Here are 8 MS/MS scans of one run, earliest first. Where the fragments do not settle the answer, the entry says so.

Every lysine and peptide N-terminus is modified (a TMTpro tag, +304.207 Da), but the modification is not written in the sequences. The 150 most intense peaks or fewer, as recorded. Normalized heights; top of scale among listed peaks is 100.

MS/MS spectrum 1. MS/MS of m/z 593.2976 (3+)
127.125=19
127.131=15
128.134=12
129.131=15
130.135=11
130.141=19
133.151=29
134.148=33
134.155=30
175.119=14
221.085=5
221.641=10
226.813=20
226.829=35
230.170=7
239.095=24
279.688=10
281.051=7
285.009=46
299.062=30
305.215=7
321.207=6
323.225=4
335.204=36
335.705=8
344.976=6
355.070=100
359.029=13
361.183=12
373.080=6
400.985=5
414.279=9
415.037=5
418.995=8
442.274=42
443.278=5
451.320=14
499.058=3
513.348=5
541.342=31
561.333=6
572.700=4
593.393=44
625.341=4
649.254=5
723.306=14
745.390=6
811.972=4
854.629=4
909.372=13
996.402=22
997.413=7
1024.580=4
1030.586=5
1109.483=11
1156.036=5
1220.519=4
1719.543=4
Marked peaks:
m/z 175.12: y1
m/z 361.18: y3
m/z 723.31: y6
m/z 909.37: y8
m/z 996.40: y9
m/z 1109.48: y10
m/z 442.27: b1
m/z 221.64: b1++
m/z 541.34: b2
m/z 335.20: b3++
m/z 649.25: y5-NH3
m/z 1220.52: y11-NH3
m/z 414.28: a1
m/z 513.35: a2
m/z 305.22: tag ion
m/z 127.13: reporter
m/z 127.13: reporter
m/z 128.13: reporter
m/z 129.13: reporter
m/z 130.14: reporter
m/z 130.14: reporter
m/z 133.15: reporter
m/z 134.15: reporter
m/z 134.16: reporter
m/z 335.71: b3++ M+1
m/z 443.28: b1 M+1
m/z 997.41: y9 M+1
Rank 1: HVQLSGEGW(kyn)DADR [0.85] or other [0.15]
Modified residues: oxidation to kynurenine on W9

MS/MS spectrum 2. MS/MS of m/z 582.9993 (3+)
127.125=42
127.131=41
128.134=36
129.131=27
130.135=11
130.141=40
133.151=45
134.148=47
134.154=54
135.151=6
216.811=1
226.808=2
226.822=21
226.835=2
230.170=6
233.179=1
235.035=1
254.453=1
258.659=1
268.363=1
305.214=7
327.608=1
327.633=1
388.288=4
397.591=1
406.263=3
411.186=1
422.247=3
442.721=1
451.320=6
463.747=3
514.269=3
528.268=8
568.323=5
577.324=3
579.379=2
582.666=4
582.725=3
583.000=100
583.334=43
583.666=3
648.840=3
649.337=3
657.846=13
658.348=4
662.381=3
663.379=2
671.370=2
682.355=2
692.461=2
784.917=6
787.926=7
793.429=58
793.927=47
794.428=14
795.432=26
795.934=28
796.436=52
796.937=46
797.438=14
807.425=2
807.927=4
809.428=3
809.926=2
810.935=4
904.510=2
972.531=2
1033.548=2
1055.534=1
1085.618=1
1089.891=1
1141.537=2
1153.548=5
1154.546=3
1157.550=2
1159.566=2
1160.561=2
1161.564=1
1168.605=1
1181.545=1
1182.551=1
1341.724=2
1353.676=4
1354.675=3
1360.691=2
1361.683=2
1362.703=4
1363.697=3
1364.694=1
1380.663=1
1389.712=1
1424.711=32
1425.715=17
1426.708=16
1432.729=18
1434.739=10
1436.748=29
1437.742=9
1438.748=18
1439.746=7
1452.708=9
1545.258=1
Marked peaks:
m/z 451.32: y1
m/z 579.38: y2
m/z 692.46: y3
m/z 422.25: y4++
m/z 972.53: y5
m/z 1085.62: y6
m/z 1341.72: y8
m/z 671.37: y8++
m/z 406.26: b1
m/z 662.38: b3
m/z 904.51: b5
m/z 1055.53: b6
m/z 1168.61: b7
m/z 577.32: parent-NH3+++
m/z 583.00: parent+++
m/z 305.21: tag ion
m/z 127.13: reporter
m/z 127.13: reporter
m/z 128.13: reporter
m/z 129.13: reporter
m/z 130.14: reporter
m/z 130.14: reporter
m/z 133.15: reporter
m/z 134.15: reporter
m/z 134.15: reporter
m/z 135.15: reporter
m/z 583.33: parent+++ M+1
m/z 583.67: parent+++ M+2
m/z 663.38: b3 M+1
Rank 1: TQQIEELQK, carrying a sodium ion in place of a proton (+21.982 Da) at an undetermined site [0.40] or other [0.60]

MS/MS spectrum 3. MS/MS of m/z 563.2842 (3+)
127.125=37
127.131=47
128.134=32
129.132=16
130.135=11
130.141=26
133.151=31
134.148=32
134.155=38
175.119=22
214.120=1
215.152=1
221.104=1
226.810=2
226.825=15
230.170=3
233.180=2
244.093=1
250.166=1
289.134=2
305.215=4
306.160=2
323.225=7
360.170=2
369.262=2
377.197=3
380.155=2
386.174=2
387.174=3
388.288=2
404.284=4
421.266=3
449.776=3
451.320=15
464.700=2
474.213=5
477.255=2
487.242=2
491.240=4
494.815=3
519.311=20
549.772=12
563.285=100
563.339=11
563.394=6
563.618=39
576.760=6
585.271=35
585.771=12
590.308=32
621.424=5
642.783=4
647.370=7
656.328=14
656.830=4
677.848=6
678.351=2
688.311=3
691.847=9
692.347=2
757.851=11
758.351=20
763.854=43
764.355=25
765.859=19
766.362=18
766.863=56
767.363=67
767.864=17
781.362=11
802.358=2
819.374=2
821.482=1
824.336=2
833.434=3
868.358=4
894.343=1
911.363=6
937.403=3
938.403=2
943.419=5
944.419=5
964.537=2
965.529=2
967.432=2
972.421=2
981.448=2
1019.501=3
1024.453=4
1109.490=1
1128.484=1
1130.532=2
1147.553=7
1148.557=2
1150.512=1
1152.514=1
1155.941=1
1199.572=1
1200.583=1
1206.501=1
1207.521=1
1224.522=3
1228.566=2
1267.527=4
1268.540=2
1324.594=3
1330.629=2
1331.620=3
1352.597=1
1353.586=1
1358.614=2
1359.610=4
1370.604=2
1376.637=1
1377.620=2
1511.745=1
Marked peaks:
m/z 175.12: y1
m/z 306.16: y2
m/z 377.20: y3
m/z 491.24: y4
m/z 590.31: y5
m/z 464.70: y8++
m/z 585.27: y10++
m/z 642.78: y11++
m/z 404.28: b1
m/z 519.31: b2
m/z 647.37: b3
m/z 289.13: y2-NH3
m/z 360.17: y3-NH3
m/z 474.21: y4-NH3
m/z 824.34: y7-NH3
m/z 911.36: y8-NH3
m/z 1024.45: y9-NH3
m/z 1152.51: y10-NH3
m/z 576.76: y10-NH3++
m/z 1267.53: y11-NH3
m/z 563.29: parent+++
m/z 305.22: tag ion
m/z 127.13: reporter
m/z 127.13: reporter
m/z 128.13: reporter
m/z 129.13: reporter
m/z 130.14: reporter
m/z 130.14: reporter
m/z 133.15: reporter
m/z 134.15: reporter
m/z 134.16: reporter
m/z 563.62: parent+++ M+1
m/z 585.77: y10++ M+1
m/z 1268.54: y11-NH3 M+1
Rank 1: VDQLSNDVNAMR + a sodium ion in place of a proton (+21.982 Da) (site open) [0.90]

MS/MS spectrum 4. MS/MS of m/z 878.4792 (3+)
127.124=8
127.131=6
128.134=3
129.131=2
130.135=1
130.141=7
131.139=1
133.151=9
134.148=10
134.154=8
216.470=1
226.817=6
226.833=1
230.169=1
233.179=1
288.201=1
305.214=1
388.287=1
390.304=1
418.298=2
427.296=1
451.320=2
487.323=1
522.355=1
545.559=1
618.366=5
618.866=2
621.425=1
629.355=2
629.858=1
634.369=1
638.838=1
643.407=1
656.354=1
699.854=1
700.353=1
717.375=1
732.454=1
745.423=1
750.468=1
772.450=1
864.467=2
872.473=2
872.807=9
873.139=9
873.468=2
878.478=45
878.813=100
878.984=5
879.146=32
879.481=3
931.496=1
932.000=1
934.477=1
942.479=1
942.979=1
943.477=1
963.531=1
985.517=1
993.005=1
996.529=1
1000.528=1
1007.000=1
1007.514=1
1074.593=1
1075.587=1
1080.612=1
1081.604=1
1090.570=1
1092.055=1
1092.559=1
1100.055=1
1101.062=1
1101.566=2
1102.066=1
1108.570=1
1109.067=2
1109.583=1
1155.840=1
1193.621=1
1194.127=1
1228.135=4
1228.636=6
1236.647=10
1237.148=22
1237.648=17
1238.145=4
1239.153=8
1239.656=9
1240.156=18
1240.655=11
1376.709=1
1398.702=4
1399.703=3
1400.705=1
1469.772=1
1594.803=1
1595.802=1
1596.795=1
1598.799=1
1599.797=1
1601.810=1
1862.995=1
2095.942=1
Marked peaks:
m/z 451.32: y1
m/z 522.36: y2
m/z 621.43: y3
m/z 750.47: y4
m/z 618.37: y8++
m/z 1000.53: y15++
m/z 1108.57: y17++
m/z 418.30: b1
m/z 634.37: b3
m/z 985.52: b6
m/z 1398.70: b10
m/z 942.48: b14++
m/z 1007.00: b15++
m/z 1092.06: b17++
m/z 732.45: y4-H2O
m/z 1100.06: y17-NH3++
m/z 487.32: b2-H2O
m/z 1594.80: b12-H2O
m/z 390.30: a1
m/z 872.47: parent-H2O+++
m/z 872.81: parent-NH3+++
m/z 878.48: parent+++
m/z 305.21: tag ion
m/z 127.12: reporter
m/z 127.13: reporter
m/z 128.13: reporter
m/z 129.13: reporter
m/z 130.14: reporter
m/z 130.14: reporter
m/z 131.14: reporter
m/z 133.15: reporter
m/z 134.15: reporter
m/z 134.15: reporter
m/z 618.87: y8++ M+1
m/z 873.14: parent-NH3+++ M+1
m/z 873.47: parent-NH3+++ M+2
m/z 878.81: parent+++ M+1
m/z 879.15: parent+++ M+2
m/z 879.48: parent+++ M+3
m/z 942.98: b14++ M+1
m/z 943.48: b14++ M+2
m/z 1092.56: b17++ M+1
m/z 1109.07: y17++ M+1
m/z 1399.70: b10 M+1
m/z 1400.71: b10 M+2
m/z 1595.80: b12-H2O M+1
m/z 1596.80: b12-H2O M+2
Rank 1: ISELSEGQIDTLRDEVAK, carrying a sodium ion in place of a proton (+21.982 Da) at an undetermined site [0.40] or other [0.60]

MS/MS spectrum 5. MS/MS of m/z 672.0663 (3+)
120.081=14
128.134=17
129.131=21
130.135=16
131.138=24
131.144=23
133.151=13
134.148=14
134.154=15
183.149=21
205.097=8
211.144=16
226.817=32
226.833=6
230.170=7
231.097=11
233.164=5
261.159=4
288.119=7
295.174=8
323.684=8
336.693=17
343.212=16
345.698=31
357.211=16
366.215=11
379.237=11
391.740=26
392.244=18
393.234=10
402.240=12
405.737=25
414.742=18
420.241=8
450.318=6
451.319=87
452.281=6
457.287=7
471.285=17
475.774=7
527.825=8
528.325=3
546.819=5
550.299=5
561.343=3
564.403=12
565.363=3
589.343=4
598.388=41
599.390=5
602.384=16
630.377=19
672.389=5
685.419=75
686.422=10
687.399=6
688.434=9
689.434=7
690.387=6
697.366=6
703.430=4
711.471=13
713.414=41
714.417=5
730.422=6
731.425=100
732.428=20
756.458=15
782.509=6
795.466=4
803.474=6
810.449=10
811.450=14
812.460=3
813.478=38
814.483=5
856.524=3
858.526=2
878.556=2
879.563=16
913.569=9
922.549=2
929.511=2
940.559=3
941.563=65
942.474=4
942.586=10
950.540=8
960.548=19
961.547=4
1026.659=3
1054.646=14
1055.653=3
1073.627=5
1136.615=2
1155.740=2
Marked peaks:
m/z 451.32: y1
m/z 598.39: y2
m/z 685.42: y3
m/z 343.21: y3++
m/z 756.46: y4
m/z 813.48: y5
m/z 960.55: y6
m/z 1073.63: y7
m/z 420.24: b1
m/z 630.38: b3
m/z 731.43: b4
m/z 941.56: b6
m/z 1054.65: b7
m/z 795.47: y5-H2O
m/z 713.41: b4-H2O
m/z 602.38: a3
m/z 703.43: a4
m/z 913.57: a6
m/z 183.15: PL-CO internal
m/z 205.10: FG internal
m/z 211.14: PL internal
m/z 233.16: IF-CO internal
m/z 261.16: IF internal
m/z 120.08: Imm-F
m/z 128.13: reporter
m/z 129.13: reporter
m/z 130.14: reporter
m/z 131.14: reporter
m/z 131.14: reporter
m/z 133.15: reporter
m/z 134.15: reporter
m/z 134.15: reporter
m/z 599.39: y2 M+1
m/z 686.42: y3 M+1
m/z 714.42: b4-H2O M+1
m/z 732.43: b4 M+1
m/z 814.48: y5 M+1
m/z 961.55: y6 M+1
m/z 1055.65: b7 M+1
Rank 1: S(fo)PLTPIIFGASFK [0.90]
Modified residues: formylation on S1; Protein: Outer membrane protein beta-barrel domain-containing protein (Bd0293, Q6MR08); Residues: 144-156

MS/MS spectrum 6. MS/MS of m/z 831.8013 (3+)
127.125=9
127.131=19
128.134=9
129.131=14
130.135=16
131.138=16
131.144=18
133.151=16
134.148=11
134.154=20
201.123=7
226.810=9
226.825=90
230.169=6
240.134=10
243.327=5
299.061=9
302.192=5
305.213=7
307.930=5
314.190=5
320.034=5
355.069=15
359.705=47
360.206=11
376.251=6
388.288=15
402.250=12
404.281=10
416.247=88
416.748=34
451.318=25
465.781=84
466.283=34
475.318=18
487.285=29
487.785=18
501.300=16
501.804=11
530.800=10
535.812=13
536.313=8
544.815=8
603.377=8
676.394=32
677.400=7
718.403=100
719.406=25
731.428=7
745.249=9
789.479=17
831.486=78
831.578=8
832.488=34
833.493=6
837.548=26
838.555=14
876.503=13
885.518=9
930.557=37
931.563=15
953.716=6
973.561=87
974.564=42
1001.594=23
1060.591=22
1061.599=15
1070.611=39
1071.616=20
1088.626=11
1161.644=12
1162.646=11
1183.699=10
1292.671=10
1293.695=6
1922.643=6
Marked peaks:
m/z 451.32: y1
m/z 676.39: y4
m/z 789.48: y5
m/z 876.50: y6
m/z 973.56: y7
m/z 487.29: y7++
m/z 1060.59: y8
m/z 530.80: y8++
m/z 1161.64: y9
m/z 1292.67: y10
m/z 376.25: b1
m/z 475.32: b2
m/z 603.38: b3
m/z 718.40: b4
m/z 930.56: b6
m/z 1001.59: b7
m/z 1088.63: b8
m/z 1070.61: b8-H2O
m/z 1183.70: b9-H2O
m/z 201.12: SL internal
m/z 305.21: tag ion
m/z 127.13: reporter
m/z 127.13: reporter
m/z 128.13: reporter
m/z 129.13: reporter
m/z 130.14: reporter
m/z 131.14: reporter
m/z 131.14: reporter
m/z 133.15: reporter
m/z 134.15: reporter
m/z 134.15: reporter
m/z 487.79: y7++ M+1
m/z 677.40: y4 M+1
m/z 719.41: b4 M+1
m/z 931.56: b6 M+1
m/z 974.56: y7 M+1
m/z 1061.60: y8 M+1
m/z 1071.62: b8-H2O M+1
m/z 1162.65: y9 M+1
Rank 1: AVQDLVASLMTSPSIN(-nh3)GAK [0.70] or other [0.30]

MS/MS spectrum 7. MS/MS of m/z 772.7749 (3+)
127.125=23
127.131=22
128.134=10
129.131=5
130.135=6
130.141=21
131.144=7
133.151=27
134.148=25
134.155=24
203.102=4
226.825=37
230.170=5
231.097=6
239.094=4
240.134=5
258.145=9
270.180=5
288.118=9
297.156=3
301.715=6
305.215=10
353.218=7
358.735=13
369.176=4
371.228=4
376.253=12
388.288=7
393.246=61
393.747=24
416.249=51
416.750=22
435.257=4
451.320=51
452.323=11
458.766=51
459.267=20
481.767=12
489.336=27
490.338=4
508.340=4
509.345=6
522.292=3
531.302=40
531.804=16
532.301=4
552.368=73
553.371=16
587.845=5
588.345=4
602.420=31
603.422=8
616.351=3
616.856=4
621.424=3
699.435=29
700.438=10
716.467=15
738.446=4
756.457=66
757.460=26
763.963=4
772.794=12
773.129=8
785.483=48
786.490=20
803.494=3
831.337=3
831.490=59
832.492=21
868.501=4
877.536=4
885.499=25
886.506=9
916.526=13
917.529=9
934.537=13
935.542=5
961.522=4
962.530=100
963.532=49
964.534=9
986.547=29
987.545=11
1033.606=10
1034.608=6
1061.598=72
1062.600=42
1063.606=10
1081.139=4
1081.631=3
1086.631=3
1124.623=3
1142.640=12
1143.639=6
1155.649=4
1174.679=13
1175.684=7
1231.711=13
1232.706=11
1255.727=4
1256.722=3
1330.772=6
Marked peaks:
m/z 451.32: y1
m/z 552.37: y2
m/z 699.44: y3
m/z 756.46: y4
m/z 885.50: y5
m/z 986.55: y6
m/z 1142.64: y8
m/z 1255.73: y9
m/z 376.25: b1
m/z 489.34: b2
m/z 602.42: b3
m/z 716.47: b4
m/z 831.49: b5
m/z 962.53: b6
m/z 1061.60: b7
m/z 1174.68: b8
m/z 1231.71: b9
m/z 1330.77: b10
m/z 738.45: y4-H2O
m/z 1124.62: y8-H2O
m/z 803.49: a5
m/z 934.54: a6
m/z 1033.61: a7
m/z 203.10: TE-CO internal
m/z 231.10: TE internal
m/z 240.13: GVT-H2O internal
m/z 258.15: GVT internal
m/z 270.18: VIG internal
m/z 288.12: TEG internal
m/z 371.23: IGVT internal
m/z 305.22: tag ion
m/z 127.13: reporter
m/z 127.13: reporter
m/z 128.13: reporter
m/z 129.13: reporter
m/z 130.14: reporter
m/z 130.14: reporter
m/z 131.14: reporter
m/z 133.15: reporter
m/z 134.15: reporter
m/z 134.16: reporter
m/z 452.32: y1 M+1
m/z 490.34: b2 M+1
m/z 553.37: y2 M+1
m/z 603.42: b3 M+1
m/z 700.44: y3 M+1
m/z 757.46: y4 M+1
m/z 832.49: b5 M+1
m/z 886.51: y5 M+1
m/z 935.54: a6 M+1
m/z 963.53: b6 M+1
m/z 964.53: b6 M+2
m/z 987.55: y6 M+1
m/z 1034.61: a7 M+1
m/z 1062.60: b7 M+1
m/z 1063.61: b7 M+2
m/z 1143.64: y8 M+1
m/z 1175.68: b8 M+1
m/z 1232.71: b9 M+1
m/z 1256.72: y9 M+1
Rank 1: ALLNS(fo)MVIGVTEGFTK [0.90]
Modified residues: formylation on S5

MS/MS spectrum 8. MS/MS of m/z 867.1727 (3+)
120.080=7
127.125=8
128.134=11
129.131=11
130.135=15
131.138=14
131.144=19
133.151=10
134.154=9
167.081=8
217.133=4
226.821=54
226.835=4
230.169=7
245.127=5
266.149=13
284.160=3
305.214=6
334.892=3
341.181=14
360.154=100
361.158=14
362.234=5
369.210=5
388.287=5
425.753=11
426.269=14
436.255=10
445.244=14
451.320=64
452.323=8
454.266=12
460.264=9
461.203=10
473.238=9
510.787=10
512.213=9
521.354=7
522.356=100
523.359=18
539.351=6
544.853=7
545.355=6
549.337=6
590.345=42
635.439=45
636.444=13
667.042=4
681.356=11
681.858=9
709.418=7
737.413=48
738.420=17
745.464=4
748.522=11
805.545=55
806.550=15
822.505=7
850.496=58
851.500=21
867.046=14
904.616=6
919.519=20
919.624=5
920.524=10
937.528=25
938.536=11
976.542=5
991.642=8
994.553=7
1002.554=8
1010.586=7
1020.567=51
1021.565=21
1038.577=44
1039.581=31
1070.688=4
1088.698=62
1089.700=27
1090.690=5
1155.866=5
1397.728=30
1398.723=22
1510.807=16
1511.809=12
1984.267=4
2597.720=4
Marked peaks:
m/z 451.32: y1
m/z 522.36: y2
m/z 635.44: y3
m/z 748.52: y4
m/z 805.55: y5
m/z 904.62: y6
m/z 991.64: y7
m/z 1088.70: y8
m/z 544.85: y8++
m/z 362.23: b1
m/z 590.35: b3
m/z 737.41: b4
m/z 850.50: b5
m/z 937.53: b6
m/z 1038.58: b7
m/z 1397.73: b10
m/z 1510.81: b11
m/z 1070.69: y8-H2O
m/z 919.52: b6-H2O
m/z 1020.57: b7-H2O
m/z 709.42: a4
m/z 822.51: a5
m/z 1010.59: a7
m/z 217.13: PF-CO internal
m/z 245.13: PF internal
m/z 266.15: PSV-H2O internal
m/z 284.16: PSV internal
m/z 341.18: PSVG internal
m/z 360.15: PFD internal
m/z 454.27: PSVGL internal
m/z 461.20: TPFD internal
m/z 473.24: PFDI internal
m/z 120.08: Imm-F
m/z 305.21: tag ion
m/z 127.13: reporter
m/z 128.13: reporter
m/z 129.13: reporter
m/z 130.14: reporter
m/z 131.14: reporter
m/z 131.14: reporter
m/z 133.15: reporter
m/z 134.15: reporter
m/z 361.16: PFD internal M+1
m/z 452.32: y1 M+1
m/z 523.36: y2 M+1
m/z 545.36: y8++ M+1
m/z 636.44: y3 M+1
m/z 738.42: b4 M+1
m/z 806.55: y5 M+1
m/z 851.50: b5 M+1
m/z 920.52: b6-H2O M+1
m/z 938.54: b6 M+1
m/z 1021.57: b7-H2O M+1
m/z 1039.58: b7 M+1
m/z 1089.70: y8 M+1
m/z 1398.72: b10 M+1
m/z 1511.81: b11 M+1
Rank 1: GIDFLSTPFDIPSVGLLAK as its M+1 isotope [0.99]
Modified residues: only the fixed ones; Protein: Putative N-acetylneuraminic acid synthetase (neuB, Q6MMF1); Residues: 90-108

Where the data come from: The peptides come from proteins digested with trypsin. The measurements were made on Orbitrap Fusion Lumos.